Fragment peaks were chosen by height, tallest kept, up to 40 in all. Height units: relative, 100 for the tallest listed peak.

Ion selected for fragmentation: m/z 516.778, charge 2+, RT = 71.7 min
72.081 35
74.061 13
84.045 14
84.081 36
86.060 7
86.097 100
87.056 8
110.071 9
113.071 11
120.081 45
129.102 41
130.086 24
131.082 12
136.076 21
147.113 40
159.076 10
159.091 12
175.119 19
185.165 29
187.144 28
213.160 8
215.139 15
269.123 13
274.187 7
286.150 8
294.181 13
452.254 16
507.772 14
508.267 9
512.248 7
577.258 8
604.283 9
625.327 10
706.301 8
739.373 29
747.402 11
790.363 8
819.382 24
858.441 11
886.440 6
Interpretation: ERPELNFK
Conf.: 99%
Modified residues: none | Elemental formula: C46H73N13O14 | Share of listed intensity explained: 61% | Backbone bonds with an ion: 6 of 7 | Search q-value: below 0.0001 | Observed mass: 1031.541 Da | Residues whose order the peaks leave open: P3-E4
Assignments:
72.081 35 ?
74.061 13 ?
84.045 14 imm E-H2O
84.081 36 imm K-NH3
86.060 7 ?
86.097 100 imm L/I
87.056 8 imm N
110.071 9 ?
113.071 11 ?
120.081 45 imm F
129.102 41 y1-H2O
130.086 24 y1-NH3
131.082 12 ?
136.076 21 ?
147.113 40 y1
159.076 10 ?
159.091 12 ?
175.119 19 ?
185.165 29 ?
187.144 28 ?
213.160 8 ?
215.139 15 ?
269.123 13 b2-NH3
274.187 7 ?
286.150 8 b2
294.181 13 y2
452.254 16 y7^2+
507.772 14 p-H2O^2+
508.267 9 p-NH3^2+
512.248 7 b4
577.258 8 ?
604.283 9 ?
625.327 10 b5
706.301 8 ?
739.373 29 b6
747.402 11 y6
790.363 8 ?
819.382 24 ?
858.441 11 a7
886.440 6 b7

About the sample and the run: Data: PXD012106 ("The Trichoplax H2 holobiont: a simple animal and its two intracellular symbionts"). The sample was taken from Trichoplax sp. H2. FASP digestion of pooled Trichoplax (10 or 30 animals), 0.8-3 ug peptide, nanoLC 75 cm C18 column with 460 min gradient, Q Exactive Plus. Conditions of this sample: material: whole animals. The proteins were cleaved with trypsin. Fragmentation: HCD.